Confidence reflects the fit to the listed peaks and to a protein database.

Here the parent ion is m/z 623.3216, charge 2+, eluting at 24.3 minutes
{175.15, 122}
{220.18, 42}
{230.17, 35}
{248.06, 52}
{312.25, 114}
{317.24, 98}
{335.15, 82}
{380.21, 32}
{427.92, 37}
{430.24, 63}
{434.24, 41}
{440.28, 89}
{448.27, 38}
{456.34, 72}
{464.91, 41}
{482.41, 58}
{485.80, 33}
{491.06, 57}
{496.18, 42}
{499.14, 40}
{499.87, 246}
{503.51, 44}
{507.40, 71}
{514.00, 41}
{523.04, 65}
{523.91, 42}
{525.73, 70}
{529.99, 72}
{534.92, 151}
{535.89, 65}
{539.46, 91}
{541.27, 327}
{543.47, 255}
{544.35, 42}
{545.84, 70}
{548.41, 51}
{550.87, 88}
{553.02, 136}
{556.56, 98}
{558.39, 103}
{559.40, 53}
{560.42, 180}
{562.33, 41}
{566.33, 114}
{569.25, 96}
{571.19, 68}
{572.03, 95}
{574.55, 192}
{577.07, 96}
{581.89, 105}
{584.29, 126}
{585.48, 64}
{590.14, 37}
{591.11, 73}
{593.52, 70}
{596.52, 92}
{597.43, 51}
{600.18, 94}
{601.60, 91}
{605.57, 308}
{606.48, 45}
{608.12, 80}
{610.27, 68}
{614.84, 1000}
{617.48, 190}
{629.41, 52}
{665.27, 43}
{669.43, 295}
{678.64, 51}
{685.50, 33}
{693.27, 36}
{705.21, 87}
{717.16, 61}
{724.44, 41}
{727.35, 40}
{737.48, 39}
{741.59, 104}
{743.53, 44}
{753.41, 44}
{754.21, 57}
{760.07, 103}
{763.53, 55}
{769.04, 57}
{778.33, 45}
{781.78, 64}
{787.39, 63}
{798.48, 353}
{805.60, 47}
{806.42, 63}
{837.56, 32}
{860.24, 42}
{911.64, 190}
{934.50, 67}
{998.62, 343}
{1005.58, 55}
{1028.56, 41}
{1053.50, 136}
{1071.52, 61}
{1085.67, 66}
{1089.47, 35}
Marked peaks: y1 (175.15) | y2 (312.25) | y3 (440.28) | y4 (541.27) | y5 (669.43) | y6 (798.48) | y7 (911.64) | y8 (998.62) | y8^2+ (499.87) | y9 (1085.67) | y9^2+ (543.47) | b2 (248.06) | b3 (335.15) | b4 (448.27) | b6 (705.21) | b7 (806.42) | b8 (934.50) | b9 (1071.52) | b2-H2O (230.17) | b3-H2O (317.24) | b4-H2O (430.24) | b9-H2O (1053.50) | a2 (220.18)
Sequence: C[+57.0215]SSLEKTKHR
Certainty: 0.99
PTMs: carbamidomethylation on C1 | Theoretical neutral mass: 1244.6296 Da | Mass error: -0.7 ppm | Matched intensity: 33% | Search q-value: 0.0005 | Order taken from the database: none

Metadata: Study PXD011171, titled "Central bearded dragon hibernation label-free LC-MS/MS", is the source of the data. Source species: Pogona vitticeps. Protease: trypsin. Analysis was carried out on Orbitrap Fusion Lumos. Fragments were measured at unit resolution, so match them within 0.5 m/z.